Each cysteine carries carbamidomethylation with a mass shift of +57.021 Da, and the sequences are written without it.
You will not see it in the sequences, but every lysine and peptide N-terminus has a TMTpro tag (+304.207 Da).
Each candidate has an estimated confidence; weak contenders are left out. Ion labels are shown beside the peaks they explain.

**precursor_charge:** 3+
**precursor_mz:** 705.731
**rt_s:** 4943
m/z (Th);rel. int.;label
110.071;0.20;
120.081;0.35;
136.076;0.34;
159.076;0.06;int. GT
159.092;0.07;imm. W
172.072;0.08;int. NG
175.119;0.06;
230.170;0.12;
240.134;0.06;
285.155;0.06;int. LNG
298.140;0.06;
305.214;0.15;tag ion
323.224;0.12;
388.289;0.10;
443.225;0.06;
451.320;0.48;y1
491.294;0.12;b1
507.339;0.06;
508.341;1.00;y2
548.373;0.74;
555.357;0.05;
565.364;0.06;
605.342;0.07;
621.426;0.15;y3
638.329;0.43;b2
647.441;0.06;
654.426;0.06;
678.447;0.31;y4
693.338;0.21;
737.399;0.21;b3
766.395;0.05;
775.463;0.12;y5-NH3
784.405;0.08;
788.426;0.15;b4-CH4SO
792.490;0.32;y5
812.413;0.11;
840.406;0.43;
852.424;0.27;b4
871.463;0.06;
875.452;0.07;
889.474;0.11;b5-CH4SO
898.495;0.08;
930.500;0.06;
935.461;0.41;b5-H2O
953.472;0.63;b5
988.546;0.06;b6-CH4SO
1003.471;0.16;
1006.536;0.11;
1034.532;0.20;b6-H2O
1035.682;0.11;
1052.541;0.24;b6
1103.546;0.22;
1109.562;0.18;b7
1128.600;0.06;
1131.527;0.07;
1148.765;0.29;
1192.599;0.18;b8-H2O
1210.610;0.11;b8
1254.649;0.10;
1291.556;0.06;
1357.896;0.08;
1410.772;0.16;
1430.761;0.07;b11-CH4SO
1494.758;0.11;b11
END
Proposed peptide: WM[Oxidation]VDTVGTLNGLGK
Probability: 99%
PTMs: oxidation on M2; Chemical formula: C82[13C]14H157N19[15N]4O27S; Calculated monoisotopic mass: 2114.1691 Da; Bonds covered: 13 of 13; Source protein: Solute carrier family 7, member 14 (Slc7a14, D3ZSU3); Protein positions: 169-182; Observed mass: 2114.171 Da; Order not fixed by the main ion series: none

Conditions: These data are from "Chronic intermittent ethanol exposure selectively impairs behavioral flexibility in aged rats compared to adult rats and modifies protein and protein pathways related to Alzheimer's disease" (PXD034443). The sample originates from Rattus norvegicus. The sample: material: hippocampus; time: young adult (8 weeks old at start); tmt mix: ethanol gavage and water gavage rats; fraction: 18. Digested with trypsin. Acquired on Q Exactive HF.